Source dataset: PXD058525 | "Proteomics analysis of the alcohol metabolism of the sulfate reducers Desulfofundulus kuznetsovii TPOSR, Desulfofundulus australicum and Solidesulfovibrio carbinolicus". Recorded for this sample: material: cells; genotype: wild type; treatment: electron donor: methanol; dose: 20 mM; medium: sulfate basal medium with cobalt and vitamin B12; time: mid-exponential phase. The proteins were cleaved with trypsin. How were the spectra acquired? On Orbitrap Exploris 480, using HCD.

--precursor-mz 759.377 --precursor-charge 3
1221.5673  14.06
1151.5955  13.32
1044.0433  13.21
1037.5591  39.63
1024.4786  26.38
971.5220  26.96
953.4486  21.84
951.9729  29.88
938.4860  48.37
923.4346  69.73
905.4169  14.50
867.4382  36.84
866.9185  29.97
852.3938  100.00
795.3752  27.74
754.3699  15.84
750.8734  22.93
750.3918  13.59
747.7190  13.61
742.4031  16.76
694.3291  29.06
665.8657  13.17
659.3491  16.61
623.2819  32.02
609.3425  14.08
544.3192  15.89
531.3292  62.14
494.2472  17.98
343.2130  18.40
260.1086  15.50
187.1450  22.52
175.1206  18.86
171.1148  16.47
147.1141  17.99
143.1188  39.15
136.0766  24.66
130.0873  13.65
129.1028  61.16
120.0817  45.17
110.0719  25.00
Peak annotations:
852.3938	y8+
923.4346	y9+
938.4860	b8+
120.0817	imm F
1037.5591	b9+
143.1188	int. AV-CO
867.4382	b7+
623.2819	y5+
694.3291	y6+
795.3752	y7+
1024.4786	y10+
136.0766	imm Y
175.1206	y1+
494.2472	b4+
171.1148	int. AV
544.3192	int. PYLAV
754.3699	b6+
905.4169	y9-H2O+
1221.5673	y12-H2O+
1151.5955	b10+
Possible peptides: {"KSFMPYLAVNTTAGTASEMTR": 0.99}
Modified residues: none; Elemental formula: C98H158N26O32S2; Theoretical neutral mass: 2275.0977 Da; Matched intensity: 58%; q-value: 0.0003; Specificity: one end was not made by the enzyme